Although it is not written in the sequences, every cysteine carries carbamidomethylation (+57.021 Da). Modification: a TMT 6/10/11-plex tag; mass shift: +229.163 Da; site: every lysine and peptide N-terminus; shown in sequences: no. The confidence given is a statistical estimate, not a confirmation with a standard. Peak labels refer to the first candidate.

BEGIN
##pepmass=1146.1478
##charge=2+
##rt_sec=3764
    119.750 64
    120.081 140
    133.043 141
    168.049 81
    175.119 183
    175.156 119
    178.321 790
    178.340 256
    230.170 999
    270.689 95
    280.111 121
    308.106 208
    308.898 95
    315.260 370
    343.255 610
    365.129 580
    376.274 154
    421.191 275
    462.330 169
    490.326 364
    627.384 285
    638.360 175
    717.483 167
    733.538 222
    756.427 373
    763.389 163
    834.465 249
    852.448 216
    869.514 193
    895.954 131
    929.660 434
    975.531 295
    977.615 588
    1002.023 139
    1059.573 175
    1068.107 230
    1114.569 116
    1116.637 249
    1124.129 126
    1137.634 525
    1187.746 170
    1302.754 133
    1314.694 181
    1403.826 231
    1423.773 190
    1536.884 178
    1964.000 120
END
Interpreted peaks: 175.12: y1 +R | 977.62: y6 | 343.26: b1 +I | 490.33: b2 +F | 627.38: b3 +H | 756.43: b4 +E | 869.51: b5 +L | 1314.69: b9 | 315.26: a1 | 462.33: a2 | 1137.63: precursor-NH3^2 | 120.08: immonium F | 230.17: whole tag
Peptide candidates:
#1 IFHELTQTDKALFNR | almost certain, 99%
Modifications: only the fixed ones
Chemical formula: C99[13C]8H169N25[15N]2O28
Monoisotopic mass: 2290.2839 Da
Error: -1.3 ppm
Share of listed intensity explained: 41%
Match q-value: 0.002
Protein match: C-1-tetrahydrofolate synthase, cytoplasmic (MTHFD1, P11586)
Position in protein: 464-478
Order taken from the database: T6-D9, K10-N14

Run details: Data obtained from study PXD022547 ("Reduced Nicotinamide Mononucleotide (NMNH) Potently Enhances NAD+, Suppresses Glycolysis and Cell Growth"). Organism: Homo sapiens. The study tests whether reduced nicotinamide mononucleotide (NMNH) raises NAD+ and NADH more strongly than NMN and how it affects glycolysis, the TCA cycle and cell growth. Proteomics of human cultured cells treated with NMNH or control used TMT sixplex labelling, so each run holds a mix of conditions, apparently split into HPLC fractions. Conditions of this sample: material: cultured cells. The peptides result from digestion with trypsin. Spectra from Orbitrap Fusion Lumos, fragmentation method HCD.